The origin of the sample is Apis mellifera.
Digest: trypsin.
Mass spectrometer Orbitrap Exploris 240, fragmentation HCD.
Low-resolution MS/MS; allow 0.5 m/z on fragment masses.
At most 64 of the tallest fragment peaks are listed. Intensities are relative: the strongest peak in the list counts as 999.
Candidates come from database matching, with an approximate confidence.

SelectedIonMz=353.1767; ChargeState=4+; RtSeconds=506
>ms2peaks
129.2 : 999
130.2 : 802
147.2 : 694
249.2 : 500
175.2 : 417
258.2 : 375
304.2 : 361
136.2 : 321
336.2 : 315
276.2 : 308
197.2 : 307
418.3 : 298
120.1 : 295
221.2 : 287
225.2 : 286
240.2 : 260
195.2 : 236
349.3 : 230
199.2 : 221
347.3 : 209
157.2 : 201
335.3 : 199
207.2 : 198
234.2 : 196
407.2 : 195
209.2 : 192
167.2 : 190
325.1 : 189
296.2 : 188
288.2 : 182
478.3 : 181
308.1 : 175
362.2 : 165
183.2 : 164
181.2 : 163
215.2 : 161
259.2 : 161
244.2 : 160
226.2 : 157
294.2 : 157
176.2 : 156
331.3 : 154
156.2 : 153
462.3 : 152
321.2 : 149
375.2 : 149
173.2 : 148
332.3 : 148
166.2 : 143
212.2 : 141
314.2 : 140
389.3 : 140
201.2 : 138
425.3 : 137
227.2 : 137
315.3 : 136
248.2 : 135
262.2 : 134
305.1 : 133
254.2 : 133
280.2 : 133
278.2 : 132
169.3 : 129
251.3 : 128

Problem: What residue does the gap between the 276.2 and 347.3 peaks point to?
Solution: The gap is 71.1, which matches alanine (A), residue mass 71.0.

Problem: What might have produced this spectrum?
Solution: M(ox)QHILESHAAEK (95%)

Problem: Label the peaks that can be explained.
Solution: a1 120.1 | y1-H2O 129.2 | y1 147.2 | a2 248.2 | y2 276.2 | y3 347.3 | y4 418.3